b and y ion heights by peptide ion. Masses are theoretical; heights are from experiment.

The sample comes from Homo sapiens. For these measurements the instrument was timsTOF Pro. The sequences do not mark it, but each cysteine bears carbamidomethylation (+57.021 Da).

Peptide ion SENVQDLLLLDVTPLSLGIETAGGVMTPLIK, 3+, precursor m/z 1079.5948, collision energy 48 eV
331.125 (582) = b3, 430.193 (475) = b4, 558.252 (726) = b5, 673.279 (529) = b6, 786.363 (689) = b7
899.013 (630) = y18^2, 899.447 (999) = b8, 1012.531 (192) = b9, 1240.642 (272) = b11, 1282.753 (208) = y25^2

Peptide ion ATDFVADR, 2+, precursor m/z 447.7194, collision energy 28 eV
288.119 (46) = b3, 290.146 (57) = y2, 361.183 (305) = y3, 435.187 (73) = b4, 460.251 (695) = y4
607.320 (747) = y5, 722.347 (999) = y6, 823.394 (36) = y7

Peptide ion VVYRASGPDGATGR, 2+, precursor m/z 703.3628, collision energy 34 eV
333.188 (365) = y3, 461.247 (406) = y5, 673.326 (242) = y7, 730.348 (999) = y8, 817.380 (543) = y9
888.417 (493) = y10, 1002.500 (292) = b10

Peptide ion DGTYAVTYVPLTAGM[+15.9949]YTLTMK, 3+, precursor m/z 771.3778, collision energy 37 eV
274.103 (654) = b3, 379.201 (408) = y3, 437.167 (553) = b4, 508.204 (578) = b5, 516.249 (377) = y9^2
566.772 (603) = y10^2, 593.333 (515) = y5, 607.272 (597) = b6, 671.841 (999) = y12^2, 708.320 (270) = b7
721.375 (716) = y13^2, 756.396 (358) = y6, 853.431 (779) = y15^2, 871.383 (358) = b8, 903.431 (509) = y7
960.453 (785) = y8, 970.452 (647) = b9, 1031.490 (132) = y9, 1132.538 (220) = y10, 1245.622 (251) = y11
1342.675 (57) = y12

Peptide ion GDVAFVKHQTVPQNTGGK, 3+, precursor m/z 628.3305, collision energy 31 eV
272.124 (486) = b3, 343.161 (759) = b4, 362.203 (682) = y4, 491.759 (672) = b9^2, 583.799 (770) = y11^2
591.817 (682) = b11^2, 604.305 (349) = y6, 640.343 (410) = b12^2, 647.847 (355) = y12^2, 701.358 (939) = y7
770.915 (49) = y14^2, 800.426 (442) = y8, 806.434 (999) = y15^2, 840.429 (617) = b16^2, 854.452 (142) = b8
855.968 (442) = y16^2, 868.939 (786) = b17^2, 901.474 (126) = y9, 1029.532 (415) = y10, 1166.591 (257) = y11

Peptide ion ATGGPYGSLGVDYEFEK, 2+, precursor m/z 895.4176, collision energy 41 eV
423.224 (901) = y3, 547.251 (98) = b6, 552.266 (360) = y4, 604.273 (999) = b7, 715.330 (571) = y5
804.389 (173) = b9, 830.357 (999) = y6, 861.410 (699) = b10, 929.425 (233) = y7, 986.447 (473) = y8
1099.531 (240) = y9, 1186.563 (699) = y10, 1243.584 (451) = y11, 1406.647 (360) = y12, 1503.700 (743) = y13

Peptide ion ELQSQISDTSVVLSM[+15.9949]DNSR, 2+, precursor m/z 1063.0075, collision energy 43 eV
262.151 (27) = y2, 371.193 (228) = b3, 376.194 (210) = y3, 458.225 (201) = b4, 491.221 (144) = y4
586.283 (417) = b5, 638.256 (250) = y5, 699.367 (611) = b6, 725.288 (571) = y6, 786.399 (147) = b7
838.372 (999) = y7, 901.426 (108) = b8, 937.441 (483) = y8, 1002.474 (47) = b9, 1036.509 (410) = y9
1089.506 (151) = b10, 1123.541 (216) = y10, 1188.574 (113) = b11, 1224.589 (185) = y11, 1287.643 (176) = b12
1339.616 (95) = y12, 1400.727 (52) = b13, 1426.648 (108) = y13, 1539.732 (221) = y14

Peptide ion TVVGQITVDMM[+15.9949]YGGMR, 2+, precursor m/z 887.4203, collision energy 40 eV
300.192 (616) = b3, 420.202 (578) = y4, 485.272 (999) = b5, 583.266 (594) = y5, 598.356 (486) = b6
699.404 (281) = b7, 730.301 (232) = y6, 798.472 (572) = b8, 861.342 (616) = y7, 976.369 (508) = y8
1075.437 (729) = y9, 1176.485 (437) = y10, 1289.569 (389) = y11, 1411.660 (297) = b13, 1417.627 (216) = y12
1474.649 (367) = y13

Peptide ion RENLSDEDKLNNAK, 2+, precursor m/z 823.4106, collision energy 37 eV
513.278 (707) = b4, 559.320 (541) = y5, 600.310 (482) = b5, 687.415 (648) = y6, 715.337 (439) = b6
844.380 (624) = b7, 931.484 (999) = y8, 959.406 (239) = b8, 1087.501 (278) = b9, 1133.543 (341) = y10